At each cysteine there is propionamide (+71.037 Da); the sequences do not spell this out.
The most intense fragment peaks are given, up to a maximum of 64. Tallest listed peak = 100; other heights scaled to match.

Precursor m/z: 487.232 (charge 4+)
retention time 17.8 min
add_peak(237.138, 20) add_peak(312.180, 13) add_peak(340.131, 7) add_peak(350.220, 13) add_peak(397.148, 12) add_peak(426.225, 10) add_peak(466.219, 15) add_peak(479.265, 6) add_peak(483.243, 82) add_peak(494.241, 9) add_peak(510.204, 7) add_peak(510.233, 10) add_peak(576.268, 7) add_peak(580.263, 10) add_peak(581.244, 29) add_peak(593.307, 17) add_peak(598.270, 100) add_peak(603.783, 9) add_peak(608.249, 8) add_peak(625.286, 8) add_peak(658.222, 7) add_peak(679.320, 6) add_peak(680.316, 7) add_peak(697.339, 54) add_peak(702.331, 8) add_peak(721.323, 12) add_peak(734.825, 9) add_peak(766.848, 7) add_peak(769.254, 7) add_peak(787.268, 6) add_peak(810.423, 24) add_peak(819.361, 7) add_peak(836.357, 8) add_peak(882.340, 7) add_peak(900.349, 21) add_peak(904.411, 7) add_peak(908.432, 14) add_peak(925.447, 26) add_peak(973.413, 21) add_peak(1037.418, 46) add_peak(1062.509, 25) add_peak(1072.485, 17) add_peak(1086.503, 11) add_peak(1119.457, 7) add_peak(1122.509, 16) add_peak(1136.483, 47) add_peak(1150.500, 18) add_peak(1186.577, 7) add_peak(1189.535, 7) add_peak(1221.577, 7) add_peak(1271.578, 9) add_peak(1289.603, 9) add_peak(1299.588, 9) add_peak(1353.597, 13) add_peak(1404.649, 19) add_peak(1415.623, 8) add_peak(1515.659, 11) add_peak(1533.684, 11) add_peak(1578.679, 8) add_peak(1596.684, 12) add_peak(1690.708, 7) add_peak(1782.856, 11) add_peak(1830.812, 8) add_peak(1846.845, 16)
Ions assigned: y(2) +HR (312.180) | y(3) +N (426.225) | y(4) +G (483.243) | y(5) +D (598.270) | y(6) +V (697.339) | y(7) +I (810.423) | y(8) +D (925.447) | y(9) +H (1062.509) | y(11)(2+) +GS (603.783) | y(12) +M(ox) (1353.597) | y(14) +EN (1596.684) | y(16) +HL (1846.845) | b(2) +VH (237.138) | b(3) +L (350.220) | b(4) +E (479.265) | b(5) +N (593.307) | b(10) (1136.483) | b(11)(2+) +I (625.286) | y(4)-NH3 (466.219) | y(5)-H2O (580.263) | y(5)-NH3 (581.244) | y(6)-H2O (679.320) | y(6)-NH3 (680.316) | y(8)-NH3 (908.432) | y(11)-NH3 (1189.535) | y(12)-CH4SO (1289.603) | y(14)-H2O (1578.679) | b(10)-CH4SO (1072.485) | b(10)-NH3 (1119.457) | internal-GSHD (397.148) | internal-HLEN (494.241)
Shortlist:
#1 VHLENM(ox)GSHDIVDGNHR - near certain
Explained intensity: 64% | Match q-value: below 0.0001

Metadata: The sample derives from Homo sapiens. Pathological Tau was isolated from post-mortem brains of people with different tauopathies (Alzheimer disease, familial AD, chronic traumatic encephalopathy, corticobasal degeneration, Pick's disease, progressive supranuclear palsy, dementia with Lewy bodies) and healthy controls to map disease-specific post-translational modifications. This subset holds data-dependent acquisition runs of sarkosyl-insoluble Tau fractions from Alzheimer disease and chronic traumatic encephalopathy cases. The sample: material: cerebral cortex; clinical group: Alzheimer disease; extract: sarkosyl-insoluble fraction. enzyme=trypsin. The mass spectrometer used for acquisition was timsTOF Pro.